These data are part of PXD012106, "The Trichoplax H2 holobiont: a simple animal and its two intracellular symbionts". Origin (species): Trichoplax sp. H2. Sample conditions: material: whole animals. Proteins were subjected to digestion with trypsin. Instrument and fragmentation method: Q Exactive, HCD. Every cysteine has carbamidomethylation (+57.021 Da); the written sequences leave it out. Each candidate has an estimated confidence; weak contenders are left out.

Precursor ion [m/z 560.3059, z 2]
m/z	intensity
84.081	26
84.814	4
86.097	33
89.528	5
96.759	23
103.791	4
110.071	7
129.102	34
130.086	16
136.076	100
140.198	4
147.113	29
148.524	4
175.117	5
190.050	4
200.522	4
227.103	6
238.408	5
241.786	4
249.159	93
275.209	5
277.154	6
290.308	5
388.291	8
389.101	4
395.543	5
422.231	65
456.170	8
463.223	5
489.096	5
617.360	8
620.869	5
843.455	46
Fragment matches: 147.11 y1 +K, 275.21 y2 +K, 388.29 y3 +L, 617.36 y5 +ND, 843.46 y7 +PE, 422.23 y7^2+, 277.15 b2 +YL, 129.10 y1-H2O, 130.09 y1-NH3, 249.16 a2, 227.10 int(PE), 456.17 int(PEND), 84.08 imm. K-NH3, 86.10 imm. L/I, 136.08 imm. Y
Hits: {"YLPENDLKK": 0.99}
Chemical formula: C51H82N12O16
Theoretical neutral mass: 1118.5972 Da
Backbone bonds with an ion: 5 of 8
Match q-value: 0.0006
Neutral mass: 1118.597 Da